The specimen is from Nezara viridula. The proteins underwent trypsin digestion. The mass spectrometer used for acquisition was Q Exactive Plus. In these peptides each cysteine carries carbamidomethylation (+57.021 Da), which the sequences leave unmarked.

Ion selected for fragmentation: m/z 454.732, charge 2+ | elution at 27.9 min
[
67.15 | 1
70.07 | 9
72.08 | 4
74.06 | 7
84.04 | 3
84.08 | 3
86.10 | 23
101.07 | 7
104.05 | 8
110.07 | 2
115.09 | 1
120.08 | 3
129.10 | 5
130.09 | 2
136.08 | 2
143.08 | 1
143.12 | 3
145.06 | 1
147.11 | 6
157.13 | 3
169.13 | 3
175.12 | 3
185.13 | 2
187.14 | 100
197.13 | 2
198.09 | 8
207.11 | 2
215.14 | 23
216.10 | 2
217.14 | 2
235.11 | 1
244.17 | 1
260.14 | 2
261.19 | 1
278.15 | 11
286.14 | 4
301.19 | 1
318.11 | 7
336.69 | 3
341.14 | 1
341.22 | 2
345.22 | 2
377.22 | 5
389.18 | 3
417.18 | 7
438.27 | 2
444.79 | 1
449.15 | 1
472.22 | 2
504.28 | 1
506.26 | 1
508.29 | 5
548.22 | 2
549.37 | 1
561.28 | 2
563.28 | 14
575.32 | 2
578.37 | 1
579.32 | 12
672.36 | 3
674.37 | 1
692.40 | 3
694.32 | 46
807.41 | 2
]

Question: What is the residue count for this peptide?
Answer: The peptide is 8 residues long.

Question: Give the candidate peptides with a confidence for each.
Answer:
1. TLMGEVMK (confident)

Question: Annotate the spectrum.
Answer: 72.08 (imm(V)), 74.06 (a(1)), 84.04 (imm(E-H2O)), 84.08 (imm(K-NH3)), 86.10 (imm(L/I)), 104.05 (imm(M)), 129.10 (y(1)-H2O), 130.09 (y(1)-NH3), 147.11 (y(1)), 187.14 (a(2)), 197.13 (b(2)-H2O), 215.14 (b(2)), 260.14 (y(2)-H2O), 278.15 (y(2)), 286.14 (internal GEV), 318.11 (internal MGE), 377.22 (y(3)), 417.18 (internal MGEV), 506.26 (y(4)), 563.28 (y(5)), 694.32 (y(6)), 807.41 (y(7))

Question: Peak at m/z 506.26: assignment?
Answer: m/z 506.26 is y(4): the last 4 residues (EVMK), charge 1+.

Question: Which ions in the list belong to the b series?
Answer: b2.

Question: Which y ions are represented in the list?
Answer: y1, y2, y3, y4, y5, y6 and y7.